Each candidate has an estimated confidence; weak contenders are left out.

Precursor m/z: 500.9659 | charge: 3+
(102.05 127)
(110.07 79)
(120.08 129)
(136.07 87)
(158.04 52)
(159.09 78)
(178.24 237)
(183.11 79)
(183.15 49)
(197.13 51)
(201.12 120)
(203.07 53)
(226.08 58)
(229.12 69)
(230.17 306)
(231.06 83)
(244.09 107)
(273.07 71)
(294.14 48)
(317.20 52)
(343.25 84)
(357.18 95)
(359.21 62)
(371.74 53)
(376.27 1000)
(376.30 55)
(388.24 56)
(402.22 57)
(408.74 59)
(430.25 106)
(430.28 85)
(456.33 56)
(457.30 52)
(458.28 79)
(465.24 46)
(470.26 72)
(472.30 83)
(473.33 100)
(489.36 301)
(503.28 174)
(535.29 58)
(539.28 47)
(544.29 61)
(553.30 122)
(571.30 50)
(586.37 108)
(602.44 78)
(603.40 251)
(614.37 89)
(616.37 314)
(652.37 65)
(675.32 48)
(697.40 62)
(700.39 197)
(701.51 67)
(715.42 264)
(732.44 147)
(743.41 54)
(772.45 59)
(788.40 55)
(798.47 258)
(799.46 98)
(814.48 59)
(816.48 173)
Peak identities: y1 376.27; intact tag 230.17; y2 489.36; y4-NH3 715.42; y3 603.40; y4 732.44; imm E 102.05; b5-H2O 553.30; y3-NH3 586.37; b2 244.09; b3 357.18; y10+++ 458.28; b4 470.26; b6-H2O 652.37; y5-NH3 814.48; b2-H2O 226.08; b5 571.30
Top hit: QDLLTVVENLK[+229.1629] (confidence 0.99)
PTMs: a TMT 6/10/11-plex tag on K11
Precursor error: -0.2 ppm
From protein: Serpin domain-containing protein (SERPING1, A0ABI7Y7Z6)
Residues: 419-429
Observed mass: 1499.876 Da
Order not fixed by the main ion series: none

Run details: The sample was prepared from Felis catus. Recorded for this sample: material: kidney cortex. The enzyme used for digestion was trypsin. The mass spectrometer used for acquisition was Orbitrap Fusion Lumos.